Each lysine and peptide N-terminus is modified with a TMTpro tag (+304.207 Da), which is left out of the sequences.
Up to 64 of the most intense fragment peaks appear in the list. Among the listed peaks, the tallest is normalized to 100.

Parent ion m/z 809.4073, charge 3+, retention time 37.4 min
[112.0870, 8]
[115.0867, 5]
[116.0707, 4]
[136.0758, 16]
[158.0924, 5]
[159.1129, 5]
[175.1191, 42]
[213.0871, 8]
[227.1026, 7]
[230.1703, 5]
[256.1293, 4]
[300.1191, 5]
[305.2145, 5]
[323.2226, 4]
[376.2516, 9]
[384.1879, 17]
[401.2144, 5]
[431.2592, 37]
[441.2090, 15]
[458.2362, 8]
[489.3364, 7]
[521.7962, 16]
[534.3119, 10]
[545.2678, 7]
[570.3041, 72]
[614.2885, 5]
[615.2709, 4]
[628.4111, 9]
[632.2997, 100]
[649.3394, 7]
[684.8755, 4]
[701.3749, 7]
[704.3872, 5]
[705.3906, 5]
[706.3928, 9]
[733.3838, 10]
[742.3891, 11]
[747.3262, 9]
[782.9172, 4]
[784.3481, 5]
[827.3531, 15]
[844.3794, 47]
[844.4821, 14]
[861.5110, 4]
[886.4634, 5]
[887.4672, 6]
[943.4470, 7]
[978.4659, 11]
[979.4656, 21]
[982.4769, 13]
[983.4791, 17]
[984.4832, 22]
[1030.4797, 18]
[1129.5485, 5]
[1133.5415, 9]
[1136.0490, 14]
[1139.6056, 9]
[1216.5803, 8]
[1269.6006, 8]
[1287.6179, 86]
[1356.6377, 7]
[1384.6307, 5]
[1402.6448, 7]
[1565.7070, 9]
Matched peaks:
112.0870  immonium R-NH3
136.0758  immonium Y
158.0924  y1-NH3
175.1191  y1
213.0871  int PD
227.1026  int PE
300.1191  int PDS
305.2145  whole tag
323.2226  b3 2+
376.2516  b1
384.1879  y3-NH3
401.2144  y3
431.2592  b5 2+
441.2090  y4-NH3
458.2362  y4
489.3364  b2
545.2678  y5
570.3041  b7 2+
614.2885  y6-H2O
615.2709  y6-NH3
628.4111  b3-NH3
632.2997  y6
649.3394  b9 2+
733.3838  b11-H2O 2+
742.3891  b11 2+
747.3262  y7
782.9172  b12-H2O 2+
827.3531  y8-NH3
844.3794  y8
844.4821  b5-NH3
861.5110  b5
943.4470  y9
1030.4797  y10
1129.5485  y11
1139.6056  b7
1216.5803  y12
1269.6006  y13-H2O
1287.6179  y13
1384.6307  y14-H2O
1402.6448  y14
1565.7070  y15
Ranked matches:
1. ALRTDYN[Deamidated]ASVSVPDSSGPER	99%
Mods: deamidation on N7; Elemental formula: C96[13C]7H165N27[15N]2O38; Precursor mass error: -1.9 ppm; Share of listed intensity explained: 76%; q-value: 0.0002; From protein: Heterogeneous nuclear ribonucleoprotein K (HNRNPK, P61978); Position in protein: 67-86; Organism: Homo sapiens; Measured neutral mass: 2425.200 Da; Order not shown by the fragments: T4-D5, P18-E19

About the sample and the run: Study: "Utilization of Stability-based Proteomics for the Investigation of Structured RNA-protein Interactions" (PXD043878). The origin of the sample is Homo sapiens. The sample: strain: LNCaP; material: nuclear lysate. The proteins underwent trypsin digestion. Peptides were fragmented with HCD and the spectra were recorded on Orbitrap Exploris 480.